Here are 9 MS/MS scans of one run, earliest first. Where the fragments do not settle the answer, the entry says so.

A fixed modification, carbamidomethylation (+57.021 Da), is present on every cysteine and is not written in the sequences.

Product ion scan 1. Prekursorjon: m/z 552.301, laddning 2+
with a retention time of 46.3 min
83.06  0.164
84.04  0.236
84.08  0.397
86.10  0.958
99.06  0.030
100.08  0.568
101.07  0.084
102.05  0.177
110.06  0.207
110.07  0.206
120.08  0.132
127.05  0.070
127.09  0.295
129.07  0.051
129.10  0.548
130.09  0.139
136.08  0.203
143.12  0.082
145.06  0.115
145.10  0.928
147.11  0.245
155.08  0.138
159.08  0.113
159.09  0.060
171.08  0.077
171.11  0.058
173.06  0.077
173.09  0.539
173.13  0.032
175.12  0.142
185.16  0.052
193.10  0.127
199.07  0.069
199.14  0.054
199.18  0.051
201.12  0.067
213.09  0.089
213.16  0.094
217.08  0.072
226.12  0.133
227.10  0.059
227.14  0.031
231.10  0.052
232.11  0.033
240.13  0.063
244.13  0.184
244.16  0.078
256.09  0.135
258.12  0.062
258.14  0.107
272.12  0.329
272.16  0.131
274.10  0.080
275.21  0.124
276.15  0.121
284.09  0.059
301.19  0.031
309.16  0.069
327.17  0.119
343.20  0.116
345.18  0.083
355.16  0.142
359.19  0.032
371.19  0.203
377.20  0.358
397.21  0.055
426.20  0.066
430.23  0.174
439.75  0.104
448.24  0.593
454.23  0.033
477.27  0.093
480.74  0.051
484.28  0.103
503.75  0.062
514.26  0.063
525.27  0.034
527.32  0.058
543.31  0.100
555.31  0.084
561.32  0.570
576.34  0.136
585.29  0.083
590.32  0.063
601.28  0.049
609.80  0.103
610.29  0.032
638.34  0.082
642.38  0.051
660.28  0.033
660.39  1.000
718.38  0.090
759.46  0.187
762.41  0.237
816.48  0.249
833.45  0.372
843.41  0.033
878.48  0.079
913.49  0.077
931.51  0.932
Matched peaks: 660.39 is y6 | 86.10 is imm L/I | 931.51 is y9 | 145.10 is a2 | 448.24 is y4 | 561.32 is y5 | 129.10 is y1-H2O | 173.09 is b2 | 84.08 is imm K-NH3 | 377.20 is y3 | 272.12 is int N[Deamidated]GV | 816.48 is y8 | 147.11 is y1 | 84.04 is imm E-H2O | 371.19 is int N[Deamidated]GVV | 759.46 is y7 | 102.05 is imm E | 430.23 is y4-H2O | 130.09 is y1-NH3 | 155.08 is b2-H2O | 256.09 is int TN[Deamidated]G-H2O | 272.16 is y5-H2O^2 | 276.15 is y2 | 145.06 is int N[Deamidated]G-CO | 258.14 is y2-H2O | 543.31 is y5-H2O | 213.16 is int VL | 213.09 is int TE-H2O | 638.34 is b7-H2O | 274.10 is int TN[Deamidated]G | 913.49 is y9-H2O | 173.06 is int N[Deamidated]G | 217.08 is int TN[Deamidated] | 199.07 is int TN[Deamidated]-H2O | 426.20 is b5-H2O | 199.14 is int VV | 185.16 is int VL-CO | 231.10 is int TE | 642.38 is y6-H2O | 525.27 is b6-H2O | 359.19 is y3-H2O
Top candidate: ATN[Deamidated]GVVLATEK, probability 99%
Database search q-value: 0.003
Source protein: Proteasome subunit alpha type (MEDL_62465, A0A8S3UYV2)
Residues: 39-49

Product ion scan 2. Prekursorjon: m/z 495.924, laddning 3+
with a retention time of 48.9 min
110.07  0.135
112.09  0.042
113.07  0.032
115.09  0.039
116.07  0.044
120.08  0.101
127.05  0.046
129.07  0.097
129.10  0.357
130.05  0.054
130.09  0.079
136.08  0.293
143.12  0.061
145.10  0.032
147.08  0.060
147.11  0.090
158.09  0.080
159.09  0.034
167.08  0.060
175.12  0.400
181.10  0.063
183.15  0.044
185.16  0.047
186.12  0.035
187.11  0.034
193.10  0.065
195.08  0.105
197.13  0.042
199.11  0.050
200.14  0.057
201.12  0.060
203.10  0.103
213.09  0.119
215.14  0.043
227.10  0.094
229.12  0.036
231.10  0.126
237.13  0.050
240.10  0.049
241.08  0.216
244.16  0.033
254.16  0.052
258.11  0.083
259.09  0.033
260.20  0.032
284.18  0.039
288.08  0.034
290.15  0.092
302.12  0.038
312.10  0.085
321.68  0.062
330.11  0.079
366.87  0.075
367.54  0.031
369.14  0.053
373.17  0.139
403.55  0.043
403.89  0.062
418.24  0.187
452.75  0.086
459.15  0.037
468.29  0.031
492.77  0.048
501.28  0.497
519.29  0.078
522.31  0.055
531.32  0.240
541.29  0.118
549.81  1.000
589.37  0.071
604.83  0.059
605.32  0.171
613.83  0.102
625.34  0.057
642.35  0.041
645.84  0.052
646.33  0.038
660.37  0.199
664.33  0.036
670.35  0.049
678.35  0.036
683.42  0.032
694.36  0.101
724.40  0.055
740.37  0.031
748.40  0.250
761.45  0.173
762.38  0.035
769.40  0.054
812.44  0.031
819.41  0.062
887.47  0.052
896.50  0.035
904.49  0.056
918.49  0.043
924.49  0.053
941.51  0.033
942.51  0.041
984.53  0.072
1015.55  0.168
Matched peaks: 549.81 is y9^2 | 501.28 is y8^2 | 175.12 is y1 | 136.08 is imm Y | 748.40 is y6 | 241.08 is b2-H2O | 605.32 is y10-NH3^2 | 231.10 is a2 | 541.29 is y9-NH3^2 | 613.83 is y10^2 | 227.10 is int PE | 452.75 is y7^2 | 258.11 is int EQ | 158.09 is y1-NH3 | 366.87 is y9^3 | 984.53 is y8-NH3 | 604.83 is y10-H2O^2 | 904.49 is y7 | 522.31 is y4 | 369.14 is b3-H2O | 887.47 is y7-NH3 | 254.16 is int PR | 199.11 is int PE-CO | 240.10 is int EQ-H2O | 492.77 is y8-NH3^2 | 112.09 is imm R-NH3 | 678.35 is y11^2 | 259.09 is b2 | 740.37 is int PPRPEY
Top candidate: EEQPPRPEYLAR via the M+1 peak, probability 99%
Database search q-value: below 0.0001
Source protein: Anoctamin (MEDL_52992, A0A8S3U3Q4)
Residues: 433-444

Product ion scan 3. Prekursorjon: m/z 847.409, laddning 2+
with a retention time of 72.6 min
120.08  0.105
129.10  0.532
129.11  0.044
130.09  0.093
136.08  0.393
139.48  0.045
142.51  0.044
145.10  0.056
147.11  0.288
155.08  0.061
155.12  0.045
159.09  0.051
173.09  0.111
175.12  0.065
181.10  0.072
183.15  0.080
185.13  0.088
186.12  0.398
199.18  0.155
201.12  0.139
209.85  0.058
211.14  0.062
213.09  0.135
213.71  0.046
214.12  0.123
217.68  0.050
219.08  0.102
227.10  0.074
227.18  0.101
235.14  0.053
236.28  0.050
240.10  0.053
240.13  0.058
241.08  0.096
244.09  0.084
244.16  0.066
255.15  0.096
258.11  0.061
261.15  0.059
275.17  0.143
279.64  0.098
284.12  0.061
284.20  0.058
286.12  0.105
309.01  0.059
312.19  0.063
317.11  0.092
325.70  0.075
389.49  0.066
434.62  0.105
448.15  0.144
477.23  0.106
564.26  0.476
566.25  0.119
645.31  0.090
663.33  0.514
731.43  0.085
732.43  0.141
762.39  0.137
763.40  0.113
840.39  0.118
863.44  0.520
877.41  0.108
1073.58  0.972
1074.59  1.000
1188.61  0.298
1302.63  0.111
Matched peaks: 1074.59 is y11 13C | 1073.58 is y11 | 129.10 is y1-H2O | 863.44 is y9 | 663.33 is y7 | 564.26 is y6 | 1188.61 is y12 | 147.11 is y1 | 448.15 is int MSND | 275.17 is y3 | 201.12 is y2-NH3 | 762.39 is y8 | 213.09 is int DP | 173.09 is b2 | 477.23 is y5 | 286.12 is b3-H2O | 219.08 is int MS | 130.09 is y1-NH3 | 317.11 is int SND | 645.31 is y7-H2O | 244.09 is int DGA | 183.15 is int PI-CO | 312.19 is int PIT | 211.14 is int PI | 155.08 is b2-H2O | 145.10 is a2
Top candidate: ATMSNDPITVVSSDGAK via the M+1 peak, probability 98%
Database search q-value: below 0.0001

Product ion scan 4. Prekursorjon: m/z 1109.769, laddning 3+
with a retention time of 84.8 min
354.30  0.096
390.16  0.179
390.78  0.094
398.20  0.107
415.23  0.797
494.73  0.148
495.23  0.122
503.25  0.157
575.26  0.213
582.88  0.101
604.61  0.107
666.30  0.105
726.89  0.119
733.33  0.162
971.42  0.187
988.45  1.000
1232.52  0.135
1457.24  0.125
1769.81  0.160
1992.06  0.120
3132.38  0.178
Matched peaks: 988.45 is y10 | 415.23 is y4 | 575.26 is y5 | 971.42 is y10-NH3 | 390.16 is int PYE | 733.33 is y7 | 503.25 is b4 | 494.73 is y10^2 | 1232.52 is y12 | 398.20 is y4-NH3 | 666.30 is b5
Top candidate: IPYEYVNDDYCDCNDGTDEPGTSACPNGK via the M+1 peak, probability 85%
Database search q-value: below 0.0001

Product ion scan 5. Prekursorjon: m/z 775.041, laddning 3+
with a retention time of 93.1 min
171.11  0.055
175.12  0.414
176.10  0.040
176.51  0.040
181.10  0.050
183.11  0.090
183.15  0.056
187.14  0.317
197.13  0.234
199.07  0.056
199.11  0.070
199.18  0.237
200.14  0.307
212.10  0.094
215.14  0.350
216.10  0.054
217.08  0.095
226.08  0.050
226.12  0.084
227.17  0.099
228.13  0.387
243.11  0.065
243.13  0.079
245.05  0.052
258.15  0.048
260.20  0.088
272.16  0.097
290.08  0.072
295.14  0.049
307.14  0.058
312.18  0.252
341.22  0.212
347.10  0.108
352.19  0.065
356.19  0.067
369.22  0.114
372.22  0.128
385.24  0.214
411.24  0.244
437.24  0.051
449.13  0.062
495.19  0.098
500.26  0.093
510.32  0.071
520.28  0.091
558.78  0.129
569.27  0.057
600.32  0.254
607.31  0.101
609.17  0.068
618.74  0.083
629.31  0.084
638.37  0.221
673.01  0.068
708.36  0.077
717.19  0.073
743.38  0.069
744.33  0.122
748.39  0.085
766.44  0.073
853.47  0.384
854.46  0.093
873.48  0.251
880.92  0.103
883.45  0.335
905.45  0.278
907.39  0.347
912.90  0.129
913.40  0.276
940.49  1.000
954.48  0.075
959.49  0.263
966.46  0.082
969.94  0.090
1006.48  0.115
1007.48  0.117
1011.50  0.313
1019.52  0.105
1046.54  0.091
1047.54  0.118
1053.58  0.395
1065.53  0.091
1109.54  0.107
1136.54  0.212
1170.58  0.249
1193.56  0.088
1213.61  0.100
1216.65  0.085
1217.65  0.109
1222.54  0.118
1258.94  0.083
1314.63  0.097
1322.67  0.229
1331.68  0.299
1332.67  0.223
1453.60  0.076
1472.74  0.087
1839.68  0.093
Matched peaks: 940.49 is y8 | 175.12 is y1 | 1053.58 is y9 | 853.47 is y7 | 215.14 is b2 | 187.14 is a2 | 1331.68 is y11 | 913.40 is y15^2 13C | 600.32 is y10-NH3^2 | 312.18 is y2 | 411.24 is y3 | 197.13 is b2-H2O | 638.37 is y5 | 385.24 is b4 | 912.90 is y15^2 | 1217.65 is y10 13C | 347.10 is int CEG | 1314.63 is y11-NH3 | 272.16 is int TLG | 1216.65 is y10 | 766.44 is y6 | 510.32 is y4 | 356.19 is int QQV | 449.13 is int EGM[Oxidation]D
Top candidate: ITLGICEGM[Oxidation]DYLSSQQVVHR via the M+1 peak, probability 60%

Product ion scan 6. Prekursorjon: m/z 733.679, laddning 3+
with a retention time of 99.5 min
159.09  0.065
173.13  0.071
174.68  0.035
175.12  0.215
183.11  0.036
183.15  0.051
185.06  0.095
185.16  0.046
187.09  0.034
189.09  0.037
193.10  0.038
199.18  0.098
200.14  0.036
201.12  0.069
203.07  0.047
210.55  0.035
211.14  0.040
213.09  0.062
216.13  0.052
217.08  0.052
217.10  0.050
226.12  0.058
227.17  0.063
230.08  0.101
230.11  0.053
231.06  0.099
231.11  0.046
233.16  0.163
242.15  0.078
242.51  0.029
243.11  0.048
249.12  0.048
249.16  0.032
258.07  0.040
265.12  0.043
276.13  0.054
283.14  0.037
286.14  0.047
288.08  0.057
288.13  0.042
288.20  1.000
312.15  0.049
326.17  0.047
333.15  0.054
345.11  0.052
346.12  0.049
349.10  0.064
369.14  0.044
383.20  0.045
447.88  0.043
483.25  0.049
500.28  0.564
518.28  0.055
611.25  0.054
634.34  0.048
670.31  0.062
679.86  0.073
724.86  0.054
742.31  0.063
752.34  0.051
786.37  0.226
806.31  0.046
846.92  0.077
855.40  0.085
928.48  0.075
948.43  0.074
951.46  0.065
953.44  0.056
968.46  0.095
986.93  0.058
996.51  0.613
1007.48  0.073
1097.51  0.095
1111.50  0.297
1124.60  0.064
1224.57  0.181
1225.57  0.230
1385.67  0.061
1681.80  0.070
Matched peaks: 288.20 is y2 | 996.51 is y9 | 500.28 is y4 | 786.37 is y7 | 175.12 is y1 | 230.08 is int DGG | 231.06 is b2 | 679.86 is y12^2 | 1124.60 is y10 | 213.09 is int DP | 288.08 is b3 | 276.13 is int FQ | 333.15 is int GFQ | 345.11 is b4 | 216.13 is int SK | 183.15 is int PI-CO | 203.07 is a2 | 326.17 is int PDI | 211.14 is int PI
Top candidate: DDGGYGFQFSKPINGDPDIR via the M+1 peak, probability 99%
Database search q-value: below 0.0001
Source protein: SAM50 (MEDL_36870, A0A8S3STP7)
Residues: 167-186

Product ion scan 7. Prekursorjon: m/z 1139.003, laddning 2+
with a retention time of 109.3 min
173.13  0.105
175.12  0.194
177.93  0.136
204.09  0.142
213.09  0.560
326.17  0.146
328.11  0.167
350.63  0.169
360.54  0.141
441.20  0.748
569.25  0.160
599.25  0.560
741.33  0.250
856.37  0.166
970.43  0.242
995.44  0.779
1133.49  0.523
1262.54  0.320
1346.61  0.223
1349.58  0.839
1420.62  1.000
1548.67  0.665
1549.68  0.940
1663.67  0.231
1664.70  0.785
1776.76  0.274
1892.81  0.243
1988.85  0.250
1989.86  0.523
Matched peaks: 1420.62 is y12 | 1549.68 is y14 13C | 1349.58 is y11 | 441.20 is int PDLD | 1548.67 is y14 | 213.09 is int PD | 599.25 is y4 | 1133.49 is y9 | 1989.86 is y18 13C | 1262.54 is y10 | 1776.76 is y16 | 1988.85 is y18 | 741.33 is y6 | 970.43 is y8 | 1663.67 is y15 | 175.12 is y1 | 856.37 is b8 | 569.25 is int PDLDGA | 326.17 is int PDL
Top candidate: WTPDLDGAASEYTQAATCYR via the M+1 peak, probability 99%
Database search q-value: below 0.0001
Source protein: Gamma-soluble NSF attachment protein (MEDL_6358, A0A8S3QAW8)
Residues: 56-75

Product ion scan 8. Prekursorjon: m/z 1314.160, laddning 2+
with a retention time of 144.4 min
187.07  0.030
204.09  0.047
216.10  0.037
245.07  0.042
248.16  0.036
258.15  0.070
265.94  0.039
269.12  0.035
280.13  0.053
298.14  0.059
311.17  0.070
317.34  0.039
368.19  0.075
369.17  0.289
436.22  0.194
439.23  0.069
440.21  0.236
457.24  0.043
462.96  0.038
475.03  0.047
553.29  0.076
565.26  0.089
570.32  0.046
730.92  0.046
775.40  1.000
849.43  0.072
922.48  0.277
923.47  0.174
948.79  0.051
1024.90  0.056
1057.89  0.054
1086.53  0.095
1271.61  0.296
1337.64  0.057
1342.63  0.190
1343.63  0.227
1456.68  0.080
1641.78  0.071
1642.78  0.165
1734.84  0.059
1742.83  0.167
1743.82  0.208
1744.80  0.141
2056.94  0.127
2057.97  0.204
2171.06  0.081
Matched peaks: 775.40 is y7 | 369.17 is b4-NH3 | 922.48 is y8 | 440.21 is b5-NH3 | 1343.63 is y12 13C | 1743.82 is y16 13C | 436.22 is y4 | 1342.63 is y12 | 1742.83 is y16 | 1642.78 is y15 13C | 565.26 is y5 | 553.29 is b6-NH3 | 368.19 is b4-H2O | 1641.78 is y15 | 258.15 is int SVA | 439.23 is b5-H2O | 298.14 is b3-NH3 | 570.32 is b6 | 457.24 is b5 | 216.10 is b2 | 248.16 is y2 | 187.07 is int GE
Top candidate: QSVAALNSLTGELAGEYFPLEGMTK via the M+1 peak, probability 55% / QSVAALN[Deamidated]SLTGELAGEYFPLEGMTK, probability 45%
The extra dalton could be deamidation or an isotope peak.
Source protein: E2.7.3.3 (MEDL_52161, A0A8S3U7C5)
Residues: 144-168

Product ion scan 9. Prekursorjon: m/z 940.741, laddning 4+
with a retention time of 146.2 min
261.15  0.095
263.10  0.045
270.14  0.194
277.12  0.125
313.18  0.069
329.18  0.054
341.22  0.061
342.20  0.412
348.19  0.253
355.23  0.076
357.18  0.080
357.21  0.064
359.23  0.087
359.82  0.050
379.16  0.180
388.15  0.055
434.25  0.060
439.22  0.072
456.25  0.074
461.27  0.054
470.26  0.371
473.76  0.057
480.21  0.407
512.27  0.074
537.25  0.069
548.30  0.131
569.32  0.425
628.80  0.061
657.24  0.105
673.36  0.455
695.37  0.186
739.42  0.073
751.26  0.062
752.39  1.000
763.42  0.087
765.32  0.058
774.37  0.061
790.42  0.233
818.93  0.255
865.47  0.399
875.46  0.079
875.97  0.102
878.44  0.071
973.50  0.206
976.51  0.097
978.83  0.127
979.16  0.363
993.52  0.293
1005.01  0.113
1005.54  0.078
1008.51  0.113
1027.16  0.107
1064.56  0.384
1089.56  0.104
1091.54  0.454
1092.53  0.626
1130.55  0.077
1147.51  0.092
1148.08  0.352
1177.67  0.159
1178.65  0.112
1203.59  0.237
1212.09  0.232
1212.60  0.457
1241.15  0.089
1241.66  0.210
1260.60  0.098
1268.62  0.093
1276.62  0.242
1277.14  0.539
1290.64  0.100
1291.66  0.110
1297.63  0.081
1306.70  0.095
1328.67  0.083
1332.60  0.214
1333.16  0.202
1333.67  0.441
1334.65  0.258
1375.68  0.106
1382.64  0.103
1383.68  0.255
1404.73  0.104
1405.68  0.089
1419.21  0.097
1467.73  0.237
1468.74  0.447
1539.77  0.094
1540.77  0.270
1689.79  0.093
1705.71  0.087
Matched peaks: 1212.60 is y21^2 13C | 673.36 is y12^2 | 1091.54 is y19^2 | 1333.67 is b25-H2O^2 | 569.32 is b5 | 342.20 is b3 | 1064.56 is y29^3 | 470.26 is b4 | 979.16 is y26^3 13C | 1148.08 is y20^2 | 1383.68 is y24^2 | 818.93 is y15^2 | 1276.62 is y22^2 | 1467.73 is y26^2 | 1203.59 is y21-NH3^2 | 790.42 is y14^2 | 1212.09 is y21^2 | 1333.16 is y23^2 | 270.14 is int PAT | 978.83 is y26^3 | 875.97 is y16^2 13C | 1419.21 is y25^2 | 1539.77 is y28^2 | 763.42 is y6 | 1328.67 is y12-NH3 | 357.18 is int SPAT | 875.46 is y16^2 | 1005.54 is y8 | 355.23 is int LLQ | 739.42 is b7 | 357.21 is int VIGS | 341.22 is int LQV
Top candidate: DLLQVIGSPATLEQICE[Methyl]EIGPHPTAAIESTPFRR, probability 45% / DLLQVIGSPATLEQICEE[Methyl]IGPHPTAAIESTPFRR, probability 45%
The peaks do not settle the modification site.
Source protein: Glycine cleavage system P protein (MEDL_18607, A0A8S3R8L1)
Residues: 465-498

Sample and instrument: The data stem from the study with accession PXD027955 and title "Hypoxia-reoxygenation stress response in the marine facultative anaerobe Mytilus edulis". In terms of species, the sample is from Mytilus edulis. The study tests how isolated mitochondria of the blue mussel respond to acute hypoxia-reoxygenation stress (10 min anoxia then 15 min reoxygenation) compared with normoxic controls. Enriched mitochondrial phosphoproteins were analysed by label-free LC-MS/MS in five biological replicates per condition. The sample: material: digestive gland mitochondria; extract: phosphoprotein enrichment; treatment: hypoxia-reoxygenation (10 min anoxia, 15 min reoxygenation). Protease for the digest: trypsin. The mass spectrometer was Q Exactive.